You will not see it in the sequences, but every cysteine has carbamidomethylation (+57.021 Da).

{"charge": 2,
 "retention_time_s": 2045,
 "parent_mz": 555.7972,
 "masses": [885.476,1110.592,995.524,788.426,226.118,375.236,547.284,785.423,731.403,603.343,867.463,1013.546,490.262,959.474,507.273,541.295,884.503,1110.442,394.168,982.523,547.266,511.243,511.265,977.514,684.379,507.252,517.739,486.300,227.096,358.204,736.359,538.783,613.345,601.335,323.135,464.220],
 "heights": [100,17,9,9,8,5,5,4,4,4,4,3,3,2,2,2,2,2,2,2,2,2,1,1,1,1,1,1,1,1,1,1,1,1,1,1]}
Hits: {"PQPGGALDSLR": 0.99}
Error: -2.8 ppm
Intensity explained: 84%
Cleavages seen: 7 of 10
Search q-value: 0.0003
Protein's organism: Caulobacter vibrioides
Labelled peaks: y3 375.236 | y4 490.262 | y5 603.343 | y7 731.403 | y8 788.426 | y9 885.476 | y10 1013.546 | y10(2+) 507.273 | b2 226.118 | b8 736.359 | y3-NH3 358.204 | y9-H2O 867.463 | y10-H2O 995.524 | precursor-NH3(2+) 547.284 | precursor 1110.592

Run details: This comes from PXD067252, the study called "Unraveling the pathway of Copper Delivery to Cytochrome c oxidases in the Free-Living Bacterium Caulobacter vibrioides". The sample comes from Caulobacter vibrioides NA1000. Experimental condition: strain: NA1000; material: whole cells. Digestion: trypsin. Instrument: timsTOF Pro.